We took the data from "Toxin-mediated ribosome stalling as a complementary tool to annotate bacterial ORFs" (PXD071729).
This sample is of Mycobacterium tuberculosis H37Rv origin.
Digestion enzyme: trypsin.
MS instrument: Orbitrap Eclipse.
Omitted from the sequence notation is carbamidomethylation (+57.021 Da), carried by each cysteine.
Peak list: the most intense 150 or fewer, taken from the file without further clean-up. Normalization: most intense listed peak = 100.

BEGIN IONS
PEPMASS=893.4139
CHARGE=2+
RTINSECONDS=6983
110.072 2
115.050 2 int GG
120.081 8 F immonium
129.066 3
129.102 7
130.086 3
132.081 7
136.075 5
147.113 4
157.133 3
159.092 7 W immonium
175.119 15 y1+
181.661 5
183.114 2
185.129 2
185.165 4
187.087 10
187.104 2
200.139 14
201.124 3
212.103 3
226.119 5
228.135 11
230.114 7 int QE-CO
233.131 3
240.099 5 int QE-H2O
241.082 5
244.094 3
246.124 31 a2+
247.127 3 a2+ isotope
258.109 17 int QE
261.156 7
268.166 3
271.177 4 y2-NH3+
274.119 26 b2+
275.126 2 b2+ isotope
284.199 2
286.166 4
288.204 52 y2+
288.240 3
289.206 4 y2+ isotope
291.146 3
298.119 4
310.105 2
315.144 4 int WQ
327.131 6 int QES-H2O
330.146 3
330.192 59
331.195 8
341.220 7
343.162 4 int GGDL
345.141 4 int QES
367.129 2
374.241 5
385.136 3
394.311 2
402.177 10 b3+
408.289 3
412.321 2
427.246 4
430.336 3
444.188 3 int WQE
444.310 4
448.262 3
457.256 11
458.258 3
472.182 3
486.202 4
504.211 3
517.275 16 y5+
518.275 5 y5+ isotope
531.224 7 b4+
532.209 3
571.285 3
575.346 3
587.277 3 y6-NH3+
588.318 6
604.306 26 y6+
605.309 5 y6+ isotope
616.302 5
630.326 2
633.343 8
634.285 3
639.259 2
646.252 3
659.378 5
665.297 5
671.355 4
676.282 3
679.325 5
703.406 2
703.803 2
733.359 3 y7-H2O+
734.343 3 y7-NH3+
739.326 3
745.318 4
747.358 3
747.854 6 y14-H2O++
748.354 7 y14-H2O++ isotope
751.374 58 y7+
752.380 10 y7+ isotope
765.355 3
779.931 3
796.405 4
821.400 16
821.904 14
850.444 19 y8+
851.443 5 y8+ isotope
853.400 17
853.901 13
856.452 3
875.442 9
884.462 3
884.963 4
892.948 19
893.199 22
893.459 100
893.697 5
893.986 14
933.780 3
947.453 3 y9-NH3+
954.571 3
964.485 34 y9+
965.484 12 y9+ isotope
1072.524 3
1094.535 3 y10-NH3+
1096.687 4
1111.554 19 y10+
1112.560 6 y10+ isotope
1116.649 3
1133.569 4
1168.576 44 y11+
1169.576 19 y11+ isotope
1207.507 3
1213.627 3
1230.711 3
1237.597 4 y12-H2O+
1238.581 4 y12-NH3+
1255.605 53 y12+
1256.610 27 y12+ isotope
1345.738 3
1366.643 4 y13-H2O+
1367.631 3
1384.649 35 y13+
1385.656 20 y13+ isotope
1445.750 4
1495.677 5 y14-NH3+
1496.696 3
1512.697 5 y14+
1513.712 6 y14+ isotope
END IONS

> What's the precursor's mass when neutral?
1784.813 Da, calculated as (m/z − 1.00728) × 2.

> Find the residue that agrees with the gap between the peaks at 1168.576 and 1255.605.
With a residue mass of 87.032, serine (S) matches the gap of 87.029.

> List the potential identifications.
SWQESGFNVFSGGDLR
ID confidence: almost certain

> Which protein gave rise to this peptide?
ESX-5 secretion-associated protein EspG5 (espG5, O53943), residues 185 to 200.

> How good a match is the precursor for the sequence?
The theoretical m/z is 893.4132, which gives an error of +0.8 ppm.